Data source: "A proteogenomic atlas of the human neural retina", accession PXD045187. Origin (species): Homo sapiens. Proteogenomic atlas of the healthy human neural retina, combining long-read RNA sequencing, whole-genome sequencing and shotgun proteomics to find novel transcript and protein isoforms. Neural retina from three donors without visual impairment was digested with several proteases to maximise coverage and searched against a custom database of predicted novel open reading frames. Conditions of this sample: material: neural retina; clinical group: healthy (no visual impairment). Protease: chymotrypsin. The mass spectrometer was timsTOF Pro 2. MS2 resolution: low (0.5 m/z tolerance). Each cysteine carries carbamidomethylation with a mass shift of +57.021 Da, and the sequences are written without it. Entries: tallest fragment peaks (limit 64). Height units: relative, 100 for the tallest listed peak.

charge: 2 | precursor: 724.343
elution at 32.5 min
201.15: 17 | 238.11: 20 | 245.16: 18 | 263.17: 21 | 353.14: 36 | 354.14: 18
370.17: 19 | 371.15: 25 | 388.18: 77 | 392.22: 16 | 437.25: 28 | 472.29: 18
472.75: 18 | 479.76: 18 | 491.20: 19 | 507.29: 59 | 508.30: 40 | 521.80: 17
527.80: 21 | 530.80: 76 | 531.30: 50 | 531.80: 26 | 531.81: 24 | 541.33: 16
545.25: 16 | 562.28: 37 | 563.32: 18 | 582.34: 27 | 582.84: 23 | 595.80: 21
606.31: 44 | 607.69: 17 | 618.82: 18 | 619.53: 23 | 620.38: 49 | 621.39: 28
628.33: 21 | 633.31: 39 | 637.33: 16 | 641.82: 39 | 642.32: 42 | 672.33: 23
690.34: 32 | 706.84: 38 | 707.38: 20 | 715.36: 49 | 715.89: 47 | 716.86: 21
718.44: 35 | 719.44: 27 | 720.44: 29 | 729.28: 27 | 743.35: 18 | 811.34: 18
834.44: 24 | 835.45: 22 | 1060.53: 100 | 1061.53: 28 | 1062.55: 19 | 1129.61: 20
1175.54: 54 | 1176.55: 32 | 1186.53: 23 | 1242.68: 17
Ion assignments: 507.29 y4, 620.38 y5 +I, 719.44 y6 +V, 834.44 y7 +D, 1060.53 y9 +PE, 530.80 y9^2, 1175.54 y10 +D, 388.18 b4, 729.28 b7 +PED, 606.31 b11^2, 641.82 b12^2 +A, 370.17 b4-H2O, 371.15 b4-NH3, 811.34 b8-NH3, 245.16 a3, 715.36 precursor-H2O^2, 1061.53 y9 iso1, 1176.55 y10 iso1
Peptide matches:
1. NGTDPEDVIRNAF | secure
Molecular formula: C61H94N18O23; Theoretical neutral mass: 1446.6739 Da; Explained intensity: 40%; Order taken from the database: N1-T3, P5-E6, R10-N11